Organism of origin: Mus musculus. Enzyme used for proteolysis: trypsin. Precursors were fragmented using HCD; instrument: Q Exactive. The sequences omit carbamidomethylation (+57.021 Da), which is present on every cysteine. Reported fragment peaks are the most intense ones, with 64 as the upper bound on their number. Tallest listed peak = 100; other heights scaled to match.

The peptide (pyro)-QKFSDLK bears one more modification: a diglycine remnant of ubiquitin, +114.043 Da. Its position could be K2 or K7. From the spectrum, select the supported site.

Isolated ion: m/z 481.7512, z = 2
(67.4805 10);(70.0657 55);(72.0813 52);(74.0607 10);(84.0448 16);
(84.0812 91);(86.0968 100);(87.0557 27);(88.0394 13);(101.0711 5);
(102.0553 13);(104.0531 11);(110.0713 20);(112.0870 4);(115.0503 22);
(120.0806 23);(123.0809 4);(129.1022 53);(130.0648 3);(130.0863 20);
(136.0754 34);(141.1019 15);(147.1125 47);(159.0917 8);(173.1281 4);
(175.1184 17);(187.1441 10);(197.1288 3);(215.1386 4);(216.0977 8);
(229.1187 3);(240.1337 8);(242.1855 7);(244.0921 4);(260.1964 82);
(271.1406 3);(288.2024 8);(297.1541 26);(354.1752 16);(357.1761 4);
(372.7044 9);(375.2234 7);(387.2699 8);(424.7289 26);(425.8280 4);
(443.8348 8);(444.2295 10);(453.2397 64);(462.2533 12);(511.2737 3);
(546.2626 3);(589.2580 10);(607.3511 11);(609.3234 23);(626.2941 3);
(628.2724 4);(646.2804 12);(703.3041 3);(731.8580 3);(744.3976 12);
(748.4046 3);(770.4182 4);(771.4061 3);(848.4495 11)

(pyro)-QK(gg)FSDLK, with K2 as the site. The ions y1 at 147.1125, y2 at 260.1964 and y5 at 609.3234 fit K2 and not K7.

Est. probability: 99%
Explained peaks: imm. L/I at 86.10, imm. K-NH3 at 84.08, y2 at 260.20, y1-H2O at 129.10, y1 at 147.11, y5 at 609.32, imm. F at 120.08, y1-NH3 at 130.09, a1 at 84.04, b2 at 354.18, imm. D at 88.04, y4 at 462.25, y2-H2O at 242.19, y3 at 375.22, imm. Q at 101.07, b5 at 703.30